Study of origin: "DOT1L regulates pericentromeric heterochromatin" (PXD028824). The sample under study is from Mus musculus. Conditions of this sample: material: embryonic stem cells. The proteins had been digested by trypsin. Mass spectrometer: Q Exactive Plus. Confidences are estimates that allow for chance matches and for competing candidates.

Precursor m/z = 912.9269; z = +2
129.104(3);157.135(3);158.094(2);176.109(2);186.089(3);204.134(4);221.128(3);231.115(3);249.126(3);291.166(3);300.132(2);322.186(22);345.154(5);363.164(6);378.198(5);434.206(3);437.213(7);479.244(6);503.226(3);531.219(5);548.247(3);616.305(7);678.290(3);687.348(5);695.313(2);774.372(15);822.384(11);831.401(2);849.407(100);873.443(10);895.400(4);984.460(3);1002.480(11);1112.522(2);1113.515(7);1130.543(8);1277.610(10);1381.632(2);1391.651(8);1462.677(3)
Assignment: FTNANFQEVSAHTSSGK [0.99]
Modifications: none; Chemical formula: C78H117N23O28; Backbone bonds with an ion: 14 of 16; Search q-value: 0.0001; Observed mass: 1823.839 Da; Stretches of unproven order: F1-T2, G16-K17
Fragment matches:
129.104(3) [y1-H2O];157.135(3) [unassigned];158.094(2) [unassigned];176.109(2) [unassigned];186.089(3) [unassigned];204.134(4) [y2];221.128(3) [a2];231.115(3) [b2-H2O];249.126(3) [b2];291.166(3) [y3];300.132(2) [internal NAN];322.186(22) [unassigned];345.154(5) [b3-H2O];363.164(6) [b3];378.198(5) [y4];434.206(3) [b4];437.213(7) [unassigned];479.244(6) [y5];503.226(3) [unassigned];531.219(5) [b5-NH3];548.247(3) [b5];616.305(7) [y6];678.290(3) [b6-NH3];687.348(5) [y7];695.313(2) [b6];774.372(15) [y8];822.384(11) [unassigned];831.401(2) [unassigned];849.407(100) [unassigned];873.443(10) [y9];895.400(4) [unassigned];984.460(3) [y10-H2O];1002.480(11) [y10];1112.522(2) [y11-H2O];1113.515(7) [y11-NH3];1130.543(8) [y11];1277.610(10) [y12];1381.632(2) [unassigned];1391.651(8) [y13];1462.677(3) [y14]